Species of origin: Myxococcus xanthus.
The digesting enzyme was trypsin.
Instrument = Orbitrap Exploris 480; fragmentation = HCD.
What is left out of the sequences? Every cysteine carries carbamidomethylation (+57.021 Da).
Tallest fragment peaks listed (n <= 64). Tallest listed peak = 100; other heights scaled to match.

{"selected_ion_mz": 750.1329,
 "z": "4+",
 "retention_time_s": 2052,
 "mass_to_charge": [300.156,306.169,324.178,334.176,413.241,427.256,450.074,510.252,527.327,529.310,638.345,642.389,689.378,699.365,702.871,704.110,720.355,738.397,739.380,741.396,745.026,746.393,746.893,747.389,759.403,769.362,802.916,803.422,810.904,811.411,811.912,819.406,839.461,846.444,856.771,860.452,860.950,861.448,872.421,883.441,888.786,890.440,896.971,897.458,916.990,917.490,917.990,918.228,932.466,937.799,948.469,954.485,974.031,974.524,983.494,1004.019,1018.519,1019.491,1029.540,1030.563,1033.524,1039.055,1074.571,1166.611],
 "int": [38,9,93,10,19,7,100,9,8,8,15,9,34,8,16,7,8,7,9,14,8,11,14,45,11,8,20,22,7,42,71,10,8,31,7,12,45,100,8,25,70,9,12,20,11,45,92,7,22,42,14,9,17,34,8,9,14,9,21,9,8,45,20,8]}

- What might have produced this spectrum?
    SVFPIRDFNETSSLEFVSYHLERPK: very high, 99%

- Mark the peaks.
  529.310 y4
642.389 y5
1029.540 y8
638.345 y10^2
702.871 y11^2
759.403 y12^2
802.916 y13^2
846.444 y14^2
896.971 y15^2
1018.519 y17^2
888.786 y22^3
937.799 y23^3
334.176 b3
1019.491 b18-H2O^2
803.422 y13^2 13C

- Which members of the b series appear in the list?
  b3.

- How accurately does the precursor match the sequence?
  The error is -0.2 ppm, given a calculated m/z of 750.1331.

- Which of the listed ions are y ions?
  y4, y5, y8, y10, y11, y12, y13, y14, y15, y17, y22 and y23.